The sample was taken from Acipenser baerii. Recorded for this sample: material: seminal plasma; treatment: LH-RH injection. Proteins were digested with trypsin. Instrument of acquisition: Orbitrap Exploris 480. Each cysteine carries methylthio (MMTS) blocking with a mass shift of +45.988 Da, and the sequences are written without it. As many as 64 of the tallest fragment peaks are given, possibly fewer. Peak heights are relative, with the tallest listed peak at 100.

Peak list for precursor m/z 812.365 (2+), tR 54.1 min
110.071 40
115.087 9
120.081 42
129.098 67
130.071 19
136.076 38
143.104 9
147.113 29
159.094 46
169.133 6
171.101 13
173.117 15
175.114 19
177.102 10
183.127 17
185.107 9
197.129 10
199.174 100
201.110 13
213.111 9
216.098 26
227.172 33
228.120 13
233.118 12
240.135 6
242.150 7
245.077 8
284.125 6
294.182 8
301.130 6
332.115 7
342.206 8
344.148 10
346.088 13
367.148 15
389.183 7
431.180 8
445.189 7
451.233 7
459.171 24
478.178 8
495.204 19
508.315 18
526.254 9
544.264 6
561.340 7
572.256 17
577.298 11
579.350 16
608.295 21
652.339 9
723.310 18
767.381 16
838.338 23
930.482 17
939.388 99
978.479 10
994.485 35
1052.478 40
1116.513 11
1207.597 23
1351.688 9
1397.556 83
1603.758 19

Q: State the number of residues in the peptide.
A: 14 residues in total.

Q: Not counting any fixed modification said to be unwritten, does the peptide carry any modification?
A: The answer is no.

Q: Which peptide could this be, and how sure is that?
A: LLDDDITDDIQCAK (0.99)

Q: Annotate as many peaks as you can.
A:
- 939.388: y8
- 1397.556: y12
- 1052.478: y9
- 227.172: b2
- 147.113: y1
- 459.171: int LDDD
- 838.338: y7
- 608.295: y5
- 495.204: y4
- 723.310: y6
- 572.256: b5
- 367.148: y3
- 346.088: int DDD
- 344.148: int LDD
- 478.178: y4-NH3
- 342.206: b3
- 544.264: a5